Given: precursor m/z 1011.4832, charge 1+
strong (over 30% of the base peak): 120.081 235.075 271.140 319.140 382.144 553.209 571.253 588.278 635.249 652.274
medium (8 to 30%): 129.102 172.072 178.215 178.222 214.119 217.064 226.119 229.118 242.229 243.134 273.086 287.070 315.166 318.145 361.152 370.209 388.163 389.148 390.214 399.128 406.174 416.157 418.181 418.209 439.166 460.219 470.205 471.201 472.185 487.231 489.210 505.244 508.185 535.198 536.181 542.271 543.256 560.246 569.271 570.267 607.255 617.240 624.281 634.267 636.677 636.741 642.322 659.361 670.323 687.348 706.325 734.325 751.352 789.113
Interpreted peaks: {"b2 +M(+15.99)S": 235.08, "b3 +F": 382.14, "b4 +G": 439.17, "b5 +N": 553.21, "b6 +V": 652.27, "b7 +V": 751.35, "y2-H2O": 243.13, "b3-CH4SO": 318.15, "b5-CH4SO": 489.21, "b5-H2O": 535.20, "b5-NH3": 536.18, "b6-CH4SO": 588.28, "b6-H2O": 634.27, "b6-NH3": 635.25, "b7-CH4SO": 687.35, "b7-NH3": 734.33, "a6": 624.28, "internal GNV": 271.14, "internal FGN": 319.14, "internal GNVV": 370.21, "internal SFGN": 406.17, "internal FGNV": 418.21, "imm. F": 120.08}
Possible peptides:
1) M(+15.99)SFGNVVEL: 0.99
Chemical formula: C44H70N10O15S; Error: +1.6 ppm; Share of listed intensity explained: 52%; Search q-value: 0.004; From protein: Ras GTPase-activating protein-binding protein 2 (G3BP2, Q9UN86); Protein positions: 352-360; Measured neutral mass: 1010.476 Da; Order not fixed by the main ion series: M1-S2, E8-L9

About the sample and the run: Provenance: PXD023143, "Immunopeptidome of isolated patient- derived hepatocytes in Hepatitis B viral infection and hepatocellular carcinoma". Material from Homo sapiens was analysed. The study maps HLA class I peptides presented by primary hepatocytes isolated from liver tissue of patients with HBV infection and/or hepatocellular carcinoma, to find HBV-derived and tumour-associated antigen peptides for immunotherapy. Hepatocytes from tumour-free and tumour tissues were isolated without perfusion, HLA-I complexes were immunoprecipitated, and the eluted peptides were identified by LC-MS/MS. Conditions of this sample: extract: HLA-I bound peptides (immunoprecipitation). Protease treatment was omitted before the peptides were measured. Precursors were fragmented using HCD; instrument: Orbitrap Fusion Lumos.